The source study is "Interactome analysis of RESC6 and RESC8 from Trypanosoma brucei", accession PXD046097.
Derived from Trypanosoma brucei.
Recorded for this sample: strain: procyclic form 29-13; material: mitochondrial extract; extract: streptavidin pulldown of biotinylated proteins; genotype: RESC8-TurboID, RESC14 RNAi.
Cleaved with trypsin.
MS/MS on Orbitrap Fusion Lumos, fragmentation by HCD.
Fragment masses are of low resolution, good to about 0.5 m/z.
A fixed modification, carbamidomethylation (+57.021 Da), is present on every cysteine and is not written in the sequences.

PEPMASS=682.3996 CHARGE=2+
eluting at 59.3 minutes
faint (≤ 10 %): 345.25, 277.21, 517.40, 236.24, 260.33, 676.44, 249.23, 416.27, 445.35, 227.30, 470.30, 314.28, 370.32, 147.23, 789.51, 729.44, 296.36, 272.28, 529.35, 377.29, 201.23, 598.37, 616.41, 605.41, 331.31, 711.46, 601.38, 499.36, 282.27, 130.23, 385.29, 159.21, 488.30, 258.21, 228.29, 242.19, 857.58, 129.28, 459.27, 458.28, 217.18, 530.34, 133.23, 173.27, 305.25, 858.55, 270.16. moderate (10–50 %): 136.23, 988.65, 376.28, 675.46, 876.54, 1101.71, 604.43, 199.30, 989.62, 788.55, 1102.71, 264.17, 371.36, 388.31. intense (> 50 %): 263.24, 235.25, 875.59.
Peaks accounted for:
mz,ion
147.23,y1 +K
260.33,y2 +L
388.31,y3 +Q
517.40,y4 +E
604.43,y5 +S
675.46,y6 +A
788.55,y7 +L
875.59,y8 +S
988.65,y9 +I
1101.71,y10 +L
263.24,b2 +VY
376.28,b3 +L
129.28,y1-H2O
130.23,y1-NH3
242.19,y2-H2O
370.32,y3-H2O
371.36,y3-NH3
499.36,y4-H2O
857.58,y8-H2O
235.25,a2
136.23,imm(Y)
377.29,b3 isotope
605.41,y5 isotope
676.44,y6 isotope
789.51,y7 isotope
876.54,y8 isotope
989.62,y9 isotope
1102.71,y10 isotope
Match: VYLISLASEQLK (confidence 99%)
Modifications: none; Elemental formula: C63H106N14O19; Calculated monoisotopic mass: 1362.7759 Da; Error: +6.4 ppm; Intensity explained: 74%; Backbone bonds with an ion: 10 of 11; Protein: Uncharacterized protein (Tb10.6k15.1120, Q38A46); Stretches of unproven order: V1-Y2